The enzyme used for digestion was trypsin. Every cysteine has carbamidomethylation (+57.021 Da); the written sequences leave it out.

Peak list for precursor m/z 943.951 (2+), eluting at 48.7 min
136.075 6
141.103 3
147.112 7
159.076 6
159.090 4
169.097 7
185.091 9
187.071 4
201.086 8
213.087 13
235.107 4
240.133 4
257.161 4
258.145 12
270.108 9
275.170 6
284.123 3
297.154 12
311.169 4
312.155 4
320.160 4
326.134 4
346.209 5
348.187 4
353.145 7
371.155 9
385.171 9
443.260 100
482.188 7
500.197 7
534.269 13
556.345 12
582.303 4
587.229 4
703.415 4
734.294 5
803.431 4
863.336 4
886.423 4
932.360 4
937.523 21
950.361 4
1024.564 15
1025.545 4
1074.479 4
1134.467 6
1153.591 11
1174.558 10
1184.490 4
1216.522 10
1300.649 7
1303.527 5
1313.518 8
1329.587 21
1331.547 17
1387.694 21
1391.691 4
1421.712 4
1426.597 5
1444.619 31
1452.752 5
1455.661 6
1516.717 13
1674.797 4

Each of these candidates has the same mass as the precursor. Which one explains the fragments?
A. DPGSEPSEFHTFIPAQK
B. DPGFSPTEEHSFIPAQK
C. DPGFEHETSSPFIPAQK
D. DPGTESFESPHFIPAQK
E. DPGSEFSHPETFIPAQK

D. Count the b and y ions that match: 13 for A, 13 for B, 13 for C, 25 for D and 13 for E.

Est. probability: 0.99
Interpreted peaks: 141.103 is int(PA-28); 147.112 is y1; 159.076 is int(GT); 169.097 is int(PA); 185.091 is a2; 213.087 is b2; 235.107 is int(SF); 257.161 is y2-18; 258.145 is y2-17; 270.108 is b3; 275.170 is y2; 297.154 is int(PAQ); 346.209 is y3; 353.145 is b4-18; 371.155 is b4; 385.171 is int(PGTE); 443.260 is y4; 482.188 is b5-18; 500.197 is b5; 556.345 is y5; 587.229 is b6; 703.415 is y6; 734.294 is b7; 863.336 is b8; 886.423 is y16^2; 932.360 is b9-18; 937.523 is y8; 950.361 is b9; 1024.564 is y9; 1153.591 is y10; 1184.490 is b11; 1300.649 is y11; 1313.518 is b12-18; 1331.547 is b12; 1387.694 is y12; 1444.619 is b13; 1516.717 is y13; 1674.797 is y15